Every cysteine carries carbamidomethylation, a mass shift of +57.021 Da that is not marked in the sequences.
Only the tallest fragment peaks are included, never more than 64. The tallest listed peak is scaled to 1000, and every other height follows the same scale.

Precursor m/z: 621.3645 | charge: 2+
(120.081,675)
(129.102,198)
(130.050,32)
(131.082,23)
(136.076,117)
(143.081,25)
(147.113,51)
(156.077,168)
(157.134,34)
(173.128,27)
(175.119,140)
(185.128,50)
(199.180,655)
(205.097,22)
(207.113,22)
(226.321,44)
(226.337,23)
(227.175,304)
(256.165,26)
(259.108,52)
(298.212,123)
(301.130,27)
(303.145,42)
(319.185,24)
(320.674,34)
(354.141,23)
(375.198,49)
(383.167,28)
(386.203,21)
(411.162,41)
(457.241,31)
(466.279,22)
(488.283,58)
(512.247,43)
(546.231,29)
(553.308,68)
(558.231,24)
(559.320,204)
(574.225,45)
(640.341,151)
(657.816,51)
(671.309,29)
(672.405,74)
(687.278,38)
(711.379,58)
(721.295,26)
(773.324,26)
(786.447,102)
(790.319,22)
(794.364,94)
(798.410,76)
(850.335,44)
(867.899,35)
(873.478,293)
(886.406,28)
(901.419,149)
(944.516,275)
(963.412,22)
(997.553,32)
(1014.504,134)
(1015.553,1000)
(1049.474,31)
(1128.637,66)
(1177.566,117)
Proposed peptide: IIAASNIALAER
Confidence: confident
Modifications: none; Monoisotopic mass: 1240.7139 Da; Share of listed intensity explained: 53%; Backbone bonds with an ion: 10 of 11; Taxon: Rattus norvegicus; Order taken from the database: A10-E11
Peak annotations: 175.119 -> y1, 375.198 -> y3, 488.283 -> y4, 559.320 -> y5, 672.405 -> y6, 786.447 -> y7, 873.478 -> y8, 944.516 -> y9, 1015.553 -> y10, 1128.637 -> y11, 227.175 -> b2, 298.212 -> b3, 199.180 -> a2, 143.081 -> internal AA, 157.134 -> internal IA-CO, 185.128 -> internal IA, 256.165 -> internal IAA, 386.203 -> internal ASNI

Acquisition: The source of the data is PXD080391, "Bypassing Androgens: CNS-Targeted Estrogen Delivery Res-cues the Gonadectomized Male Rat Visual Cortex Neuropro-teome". The biological material was derived from Rattus norvegicus. Conditions of this sample: strain: Brown Norway; material: visual cortex. Proteolysis was carried out with trypsin. Source instrument: Orbitrap Exploris 480.